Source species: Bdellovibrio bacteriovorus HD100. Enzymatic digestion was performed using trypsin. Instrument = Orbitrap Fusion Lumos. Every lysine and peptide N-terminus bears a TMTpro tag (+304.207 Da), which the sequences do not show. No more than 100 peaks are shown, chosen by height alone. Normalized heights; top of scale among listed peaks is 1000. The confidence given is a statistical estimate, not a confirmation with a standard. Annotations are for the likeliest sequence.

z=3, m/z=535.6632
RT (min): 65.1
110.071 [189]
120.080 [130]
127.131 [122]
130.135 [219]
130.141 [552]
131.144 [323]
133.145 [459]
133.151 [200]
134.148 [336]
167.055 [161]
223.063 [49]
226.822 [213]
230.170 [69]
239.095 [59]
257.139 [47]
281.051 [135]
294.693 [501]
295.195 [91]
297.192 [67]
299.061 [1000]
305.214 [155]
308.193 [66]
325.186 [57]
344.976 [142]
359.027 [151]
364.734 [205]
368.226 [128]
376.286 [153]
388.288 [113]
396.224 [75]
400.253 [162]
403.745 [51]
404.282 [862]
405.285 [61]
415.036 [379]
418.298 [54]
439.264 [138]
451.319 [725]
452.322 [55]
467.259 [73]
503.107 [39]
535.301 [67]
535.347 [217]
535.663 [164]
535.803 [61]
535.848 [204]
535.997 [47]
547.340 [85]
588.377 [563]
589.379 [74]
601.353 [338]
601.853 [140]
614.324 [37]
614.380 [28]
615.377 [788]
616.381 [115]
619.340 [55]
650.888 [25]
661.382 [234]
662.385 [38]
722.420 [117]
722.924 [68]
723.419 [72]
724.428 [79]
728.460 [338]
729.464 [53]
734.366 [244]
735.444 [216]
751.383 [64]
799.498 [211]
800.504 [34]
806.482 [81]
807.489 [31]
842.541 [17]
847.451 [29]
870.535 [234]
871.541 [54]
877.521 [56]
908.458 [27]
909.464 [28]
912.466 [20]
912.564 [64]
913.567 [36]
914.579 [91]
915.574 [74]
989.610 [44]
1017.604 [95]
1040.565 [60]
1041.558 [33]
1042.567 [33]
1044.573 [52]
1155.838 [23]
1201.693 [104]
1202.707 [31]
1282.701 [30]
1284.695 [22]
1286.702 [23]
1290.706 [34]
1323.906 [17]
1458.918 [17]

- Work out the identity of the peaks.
  y1 at 451.319; y2 at 588.377; y2++ at 294.693; y3 at 735.444; y3++ at 368.226; y4 at 806.482; y4++ at 403.745; y5 at 877.521; y5++ at 439.264; y9 at 1201.693; y9++ at 601.353; b1 at 404.282; b4 at 615.377; b5 at 728.460; b6 at 799.498; b7 at 870.535; b8 at 1017.604; a1 at 376.286; a7 at 842.541; a8 at 989.610; precursor+++ at 535.663; internal PGGL at 325.186; internal PGGLA at 396.224; internal PGGLAA at 467.259; immonium H at 110.071; immonium F at 120.080; intact tag at 305.214; reporter at 127.131; reporter at 130.135; reporter at 130.141; reporter at 131.144; reporter at 133.145; reporter at 133.151; reporter at 134.148; y2++ M+1 at 295.195; b1 M+1 at 405.285; y1 M+1 at 452.322; precursor+++ M+1 at 535.997; y2 M+1 at 589.379; y9++ M+1 at 601.853; b4 M+1 at 616.381; b5 M+1 at 729.464; b6 M+1 at 800.504; y4 M+1 at 807.489; b7 M+1 at 871.541

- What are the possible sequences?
  VPGGLAAFHK
Confidence: 99%

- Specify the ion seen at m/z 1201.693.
  The ion y9 gives the peak at m/z 1201.693; it corresponds to the last 9 residues (PGGLAAFHK), charge 1+.

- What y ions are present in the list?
  y1, y2, y3, y4, y5 and y9.

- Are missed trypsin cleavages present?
  No missed sites.

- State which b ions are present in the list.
  b1, b4, b5, b6, b7 and b8.